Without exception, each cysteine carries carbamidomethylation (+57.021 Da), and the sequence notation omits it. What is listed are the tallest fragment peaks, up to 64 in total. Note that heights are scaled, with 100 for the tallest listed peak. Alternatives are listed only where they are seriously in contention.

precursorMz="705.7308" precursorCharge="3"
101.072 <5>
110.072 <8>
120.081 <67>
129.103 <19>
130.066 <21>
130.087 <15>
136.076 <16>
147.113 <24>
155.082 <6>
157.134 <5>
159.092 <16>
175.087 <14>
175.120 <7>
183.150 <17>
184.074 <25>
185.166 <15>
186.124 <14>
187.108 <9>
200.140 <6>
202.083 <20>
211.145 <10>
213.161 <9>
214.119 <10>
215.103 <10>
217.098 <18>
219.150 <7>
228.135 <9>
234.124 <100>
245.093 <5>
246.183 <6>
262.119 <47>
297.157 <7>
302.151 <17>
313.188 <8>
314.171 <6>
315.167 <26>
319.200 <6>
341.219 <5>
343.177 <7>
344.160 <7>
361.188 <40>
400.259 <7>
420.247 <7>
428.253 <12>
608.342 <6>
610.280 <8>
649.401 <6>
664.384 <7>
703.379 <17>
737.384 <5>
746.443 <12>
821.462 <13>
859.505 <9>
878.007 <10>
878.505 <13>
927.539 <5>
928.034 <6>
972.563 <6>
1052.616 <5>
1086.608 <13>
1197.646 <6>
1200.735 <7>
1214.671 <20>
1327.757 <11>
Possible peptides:
1. NFVLSNLLQNLRPWSSVK [0.99]
Monoisotopic mass: 2114.1637 Da
Error: +3.3 ppm
Intensity explained: 71%
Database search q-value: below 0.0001
Observed mass: 2114.171 Da
Residues the ladder does not order: N1-F2, S5-L7, L11-R12, P13-W14
Peak identities: 147.11 [y1+], 246.18 [y2+], 420.25 [y4+], 703.38 [y6+], 972.56 [y8+], 1086.61 [y9+], 1214.67 [y10+], 1327.76 [y11+], 664.38 [y11++], 821.46 [y14++], 878.01 [y15++], 927.54 [y16++], 262.12 [b2+], 361.19 [b3+], 129.10 [y1-H2O+], 130.09 [y1-NH3+], 1197.65 [y10-NH3+], 245.09 [b2-NH3+], 343.18 [b3-H2O+], 344.16 [b3-NH3+], 234.12 [a2+], 184.07 [int SN-H2O], 185.17 [int VL-CO], 187.11 [int SV], 200.14 [int NL-CO], 202.08 [int SN], 213.16 [int VL], 228.14 [int NL], 297.16 [int LSN-H2O], 315.17 [int LSN], 341.22 [int NLL], 428.25 [int LSNL], 101.07 [imm Q], 120.08 [imm F], 159.09 [imm W], 878.51 [y15++ 13C], 928.03 [y16++ 13C]

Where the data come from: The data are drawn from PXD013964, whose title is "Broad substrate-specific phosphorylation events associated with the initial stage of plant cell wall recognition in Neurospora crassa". The sample was prepared from Neurospora crassa. Sample details: strain: FGSC 2489; genotype: wild type; medium: Vogel's salts, pre-grown on 2% sucrose; treatment: cellobiose; dose: 0.5%; time: 2 minute. Protease for the digest: trypsin. The measurements were made on Q Exactive.